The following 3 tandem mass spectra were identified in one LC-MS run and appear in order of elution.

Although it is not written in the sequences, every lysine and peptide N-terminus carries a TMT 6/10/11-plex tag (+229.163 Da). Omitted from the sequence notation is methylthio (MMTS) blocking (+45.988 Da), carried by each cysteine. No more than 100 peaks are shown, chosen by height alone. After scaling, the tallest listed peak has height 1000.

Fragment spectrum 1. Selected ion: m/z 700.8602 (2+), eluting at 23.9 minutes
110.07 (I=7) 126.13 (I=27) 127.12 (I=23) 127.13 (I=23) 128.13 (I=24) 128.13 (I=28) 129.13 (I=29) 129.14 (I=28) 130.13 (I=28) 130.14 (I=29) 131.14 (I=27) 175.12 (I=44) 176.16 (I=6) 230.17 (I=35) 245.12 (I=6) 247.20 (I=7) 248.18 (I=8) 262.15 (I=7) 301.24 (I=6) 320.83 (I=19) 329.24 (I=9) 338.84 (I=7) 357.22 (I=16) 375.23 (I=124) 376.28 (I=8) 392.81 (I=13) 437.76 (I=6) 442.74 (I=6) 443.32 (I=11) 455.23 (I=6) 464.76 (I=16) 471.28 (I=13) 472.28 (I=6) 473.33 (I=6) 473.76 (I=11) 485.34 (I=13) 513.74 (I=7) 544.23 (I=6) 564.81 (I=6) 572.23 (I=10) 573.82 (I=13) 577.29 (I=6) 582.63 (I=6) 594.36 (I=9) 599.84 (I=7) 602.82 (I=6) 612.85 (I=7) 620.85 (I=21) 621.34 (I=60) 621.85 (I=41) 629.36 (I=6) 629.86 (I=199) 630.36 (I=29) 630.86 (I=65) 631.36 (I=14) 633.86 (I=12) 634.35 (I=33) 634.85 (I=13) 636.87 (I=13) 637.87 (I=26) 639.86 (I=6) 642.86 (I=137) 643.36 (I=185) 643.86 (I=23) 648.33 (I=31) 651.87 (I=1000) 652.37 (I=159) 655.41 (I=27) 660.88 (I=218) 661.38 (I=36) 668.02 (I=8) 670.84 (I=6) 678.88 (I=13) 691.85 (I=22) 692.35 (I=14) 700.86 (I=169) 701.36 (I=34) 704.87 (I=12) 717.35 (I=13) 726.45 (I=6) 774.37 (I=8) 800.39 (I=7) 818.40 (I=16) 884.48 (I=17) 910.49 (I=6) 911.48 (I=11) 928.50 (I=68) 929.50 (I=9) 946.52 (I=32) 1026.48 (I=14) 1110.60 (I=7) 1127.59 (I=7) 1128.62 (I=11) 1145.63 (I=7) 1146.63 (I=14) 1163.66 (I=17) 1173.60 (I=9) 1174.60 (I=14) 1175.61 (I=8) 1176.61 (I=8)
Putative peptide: VRTS[Phospho]ASDLSR - 90%; alternatively VRT[Phospho]SASDLSR - 5%
Labelled peaks under the best match:
126.13 → reporter
127.12 → reporter
127.13 → reporter
128.13 → reporter
128.13 → reporter
129.13 → reporter
129.14 → reporter
130.13 → reporter
130.14 → reporter
131.14 → reporter
175.12 → y1
230.17 → cleaved tag
245.12 → y2-NH3
262.15 → y2
301.24 → a1
329.24 → b1
357.22 → y3-H2O
375.23 → y3
464.76 → b7-H3PO4++
485.34 → b2
513.74 → b7++
564.81 → b9-H3PO4++
577.29 → y5
648.33 → y6
651.87 → precursor-H3PO4++
652.37 → precursor-H3PO4++ M+1
655.41 → b4-H3PO4
691.85 → precursor-H2O++
692.35 → precursor-H2O++ M+1
700.86 → precursor++
701.36 → precursor++ M+1
717.35 → y7-H3PO4
726.45 → b5-H3PO4
818.40 → y8-H3PO4
928.50 → b7-H3PO4
1026.48 → b7
1128.62 → b9-H3PO4

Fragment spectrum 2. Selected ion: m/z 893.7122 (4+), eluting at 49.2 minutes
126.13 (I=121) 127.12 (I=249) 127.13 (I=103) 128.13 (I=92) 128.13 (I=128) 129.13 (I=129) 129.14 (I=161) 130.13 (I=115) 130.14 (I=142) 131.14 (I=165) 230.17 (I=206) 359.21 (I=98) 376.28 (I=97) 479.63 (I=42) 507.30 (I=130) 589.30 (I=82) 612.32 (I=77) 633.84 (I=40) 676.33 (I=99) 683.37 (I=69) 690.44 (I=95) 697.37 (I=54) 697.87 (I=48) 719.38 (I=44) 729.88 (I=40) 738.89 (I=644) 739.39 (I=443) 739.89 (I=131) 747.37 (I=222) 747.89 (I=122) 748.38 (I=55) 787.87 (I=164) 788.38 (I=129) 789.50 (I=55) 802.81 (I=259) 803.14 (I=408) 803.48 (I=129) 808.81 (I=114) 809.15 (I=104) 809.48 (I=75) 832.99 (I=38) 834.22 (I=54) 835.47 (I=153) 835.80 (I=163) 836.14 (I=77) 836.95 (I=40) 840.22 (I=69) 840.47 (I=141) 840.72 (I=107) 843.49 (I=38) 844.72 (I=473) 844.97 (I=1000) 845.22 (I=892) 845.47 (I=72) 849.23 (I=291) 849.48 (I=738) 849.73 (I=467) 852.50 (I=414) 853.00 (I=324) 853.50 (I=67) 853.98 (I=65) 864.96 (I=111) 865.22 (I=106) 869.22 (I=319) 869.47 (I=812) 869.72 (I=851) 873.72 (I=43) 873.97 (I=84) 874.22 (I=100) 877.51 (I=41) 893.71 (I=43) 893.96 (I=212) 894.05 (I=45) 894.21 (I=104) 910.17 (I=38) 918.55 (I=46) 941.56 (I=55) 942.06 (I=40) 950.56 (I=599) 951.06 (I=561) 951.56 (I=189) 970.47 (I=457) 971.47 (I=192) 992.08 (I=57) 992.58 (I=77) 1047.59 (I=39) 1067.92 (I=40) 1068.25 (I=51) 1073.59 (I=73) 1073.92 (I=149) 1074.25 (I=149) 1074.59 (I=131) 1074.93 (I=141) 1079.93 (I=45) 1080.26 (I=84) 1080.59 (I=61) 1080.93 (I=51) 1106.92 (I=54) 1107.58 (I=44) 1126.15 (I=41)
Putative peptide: ETESAPGS[Phospho]PRAVT[Phospho]PVPTKTEEVSNLK - 98%
Labelled peaks:
126.13 → reporter
127.12 → reporter
127.13 → reporter
128.13 → reporter
128.13 → reporter
129.13 → reporter
129.14 → reporter
130.13 → reporter
130.14 → reporter
131.14 → reporter
230.17 → cleaved tag
359.21 → b1
376.28 → y1
589.30 → b3
612.32 → b10-H3PO4++
676.33 → b4
690.44 → y4
697.37 → b12-H3PO4++
697.87 → b12-H3PO4++ M+1
719.38 → a5
747.37 → b5
748.38 → b5 M+1
787.87 → b13-H3PO4++
788.38 → b13-H3PO4++ M+1
789.50 → y5
835.47 → y18+++
835.80 → y18+++ M+1
836.14 → y18+++ M+2
843.49 → y11-H2O++
852.50 → y11++
853.00 → y11++ M+1
853.50 → y11++ M+2
869.22 → precursor-H3PO4++++
869.47 → precursor-H3PO4++++ M+1
869.72 → precursor-H3PO4++++ M+2
893.71 → precursor++++
918.55 → y6
941.56 → y13-H2O++
942.06 → y13-H2O++ M+1
950.56 → y13++
951.06 → y13++ M+1
951.56 → y13++ M+2
970.47 → b8-H3PO4
971.47 → b8-H3PO4 M+1
992.08 → y14-H3PO4++
992.58 → y14-H3PO4++ M+1
1047.59 → y7

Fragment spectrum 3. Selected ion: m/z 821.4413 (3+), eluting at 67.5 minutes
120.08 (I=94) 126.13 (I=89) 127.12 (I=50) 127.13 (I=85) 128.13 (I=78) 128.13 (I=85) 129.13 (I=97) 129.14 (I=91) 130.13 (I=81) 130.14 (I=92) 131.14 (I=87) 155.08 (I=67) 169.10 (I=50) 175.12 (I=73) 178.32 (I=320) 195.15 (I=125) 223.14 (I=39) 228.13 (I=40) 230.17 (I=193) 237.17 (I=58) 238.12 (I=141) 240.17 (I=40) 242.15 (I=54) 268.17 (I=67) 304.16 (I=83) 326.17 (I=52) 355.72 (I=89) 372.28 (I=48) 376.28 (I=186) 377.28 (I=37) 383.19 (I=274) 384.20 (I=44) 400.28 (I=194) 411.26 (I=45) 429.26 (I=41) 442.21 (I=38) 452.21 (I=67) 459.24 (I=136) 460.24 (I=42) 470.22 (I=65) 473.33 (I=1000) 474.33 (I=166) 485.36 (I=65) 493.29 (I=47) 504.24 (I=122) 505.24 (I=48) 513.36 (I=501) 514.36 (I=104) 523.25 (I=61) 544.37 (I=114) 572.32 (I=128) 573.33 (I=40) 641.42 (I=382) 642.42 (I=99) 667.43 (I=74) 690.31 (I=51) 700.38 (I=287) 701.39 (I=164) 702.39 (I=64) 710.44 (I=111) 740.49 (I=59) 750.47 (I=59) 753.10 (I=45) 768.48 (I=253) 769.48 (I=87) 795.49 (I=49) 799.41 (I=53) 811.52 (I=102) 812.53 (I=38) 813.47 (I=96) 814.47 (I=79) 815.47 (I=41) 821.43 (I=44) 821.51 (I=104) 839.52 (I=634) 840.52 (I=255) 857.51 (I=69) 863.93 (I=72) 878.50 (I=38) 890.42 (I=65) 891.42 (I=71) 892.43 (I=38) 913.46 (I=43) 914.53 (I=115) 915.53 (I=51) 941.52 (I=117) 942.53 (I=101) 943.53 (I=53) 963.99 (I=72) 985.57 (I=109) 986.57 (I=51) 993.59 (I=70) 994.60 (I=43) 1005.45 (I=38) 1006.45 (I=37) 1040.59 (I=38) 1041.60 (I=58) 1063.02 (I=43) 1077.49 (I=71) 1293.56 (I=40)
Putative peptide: GLLPGTAPGLDSAAGFS[Phospho]PAPK - 99%
Labelled peaks:
120.08 → F immonium
126.13 → reporter
127.12 → reporter
127.13 → reporter
128.13 → reporter
128.13 → reporter
129.13 → reporter
129.14 → reporter
130.13 → reporter
130.14 → reporter
131.14 → reporter
155.08 → PG internal
169.10 → AP internal
230.17 → cleaved tag
237.17 → y2++
268.17 → LPG internal
355.72 → y5-H3PO4++
372.28 → a2
376.28 → y1
377.28 → y1 M+1
383.19 → PGLD internal
384.20 → PGLD internal M+1
400.28 → b2
429.26 → y6-H3PO4++
470.22 → PGLDS internal
473.33 → y2
474.33 → y2 M+1
485.36 → a3
493.29 → y8-H3PO4++
513.36 → b3
514.36 → b3 M+1
544.37 → y3
572.32 → y10-H3PO4++
641.42 → y4
642.42 → y4 M+1
667.43 → b5
710.44 → y5-H3PO4
740.49 → a6
750.47 → b6-H2O
768.48 → b6
769.48 → b6 M+1
811.52 → a7
812.53 → a7 M+1
839.52 → b7
840.52 → b7 M+1
857.51 → y6-H3PO4
914.53 → y7-H3PO4
915.53 → y7-H3PO4 M+1
985.57 → y8-H3PO4
986.57 → y8-H3PO4 M+1
993.59 → b9
994.60 → b9 M+1
Probable second peptide in the scan: NDLQLQVQSEADSLADAEER (3+, m/z 820.74): y1 175.12, y2 304.16, b2 459.24, y4 504.24, y6 690.31, b4 700.38, b5 813.47, y8 890.42, b6 941.52, y9 1005.45, b7 1040.59

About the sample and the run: Organism: Mus musculus. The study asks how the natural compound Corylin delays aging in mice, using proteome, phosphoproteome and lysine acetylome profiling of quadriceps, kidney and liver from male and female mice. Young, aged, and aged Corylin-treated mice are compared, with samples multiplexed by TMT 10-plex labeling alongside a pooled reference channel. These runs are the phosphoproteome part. Experimental condition: strain: C57BL/6J; material: quadriceps muscle; extract: TiO2 phosphopeptide enrichment (acetyl-lysine flow-through); sex: male; mixed groups: young, aged, aged + Corylin, pooled reference. Enzyme: trypsin. Run on Orbitrap Fusion Lumos.